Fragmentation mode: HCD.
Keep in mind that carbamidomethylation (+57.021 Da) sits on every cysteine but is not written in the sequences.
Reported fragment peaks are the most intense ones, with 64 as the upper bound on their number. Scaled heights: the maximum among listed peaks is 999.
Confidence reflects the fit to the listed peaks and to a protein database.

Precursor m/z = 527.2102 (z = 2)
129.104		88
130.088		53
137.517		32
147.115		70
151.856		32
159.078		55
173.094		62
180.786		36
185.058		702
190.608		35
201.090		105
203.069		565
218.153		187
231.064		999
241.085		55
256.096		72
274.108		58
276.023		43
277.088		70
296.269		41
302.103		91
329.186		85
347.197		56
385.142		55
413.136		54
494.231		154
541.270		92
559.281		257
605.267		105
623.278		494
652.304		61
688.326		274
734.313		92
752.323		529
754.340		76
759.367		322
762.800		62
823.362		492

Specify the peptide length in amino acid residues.
9 residues.

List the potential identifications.
DDAEEM(+15.99)EAK (confidence 99%)

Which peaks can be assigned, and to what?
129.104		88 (y1-H2O)
130.088		53 (y1-NH3)
137.517		32 (?)
147.115		70 (y1)
151.856		32 (?)
159.078		55 (?)
173.094		62 (int AE-CO)
180.786		36 (?)
185.058		702 (?)
190.608		35 (?)
201.090		105 (int AE)
203.069		565 (a2)
218.153		187 (y2)
231.064		999 (b2)
241.085		55 (?)
256.096		72 (?)
274.108		58 (a3)
276.023		43 (?)
277.088		70 (int EM(+15.99))
296.269		41 (?)
302.103		91 (b3)
329.186		85 (y3-H2O)
347.197		56 (y3)
385.142		55 (?)
413.136		54 (b4-H2O)
494.231		154 (y4)
541.270		92 (?)
559.281		257 (y5-CH4SO)
605.267		105 (y5-H2O)
623.278		494 (y5)
652.304		61 (?)
688.326		274 (y6-CH4SO)
734.313		92 (y6-H2O)
752.323		529 (y6)
754.340		76 (?)
759.367		322 (y7-CH4SO)
762.800		62 (?)
823.362		492 (y7)

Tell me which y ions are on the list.
y1, y2, y3, y4, y5, y6 and y7.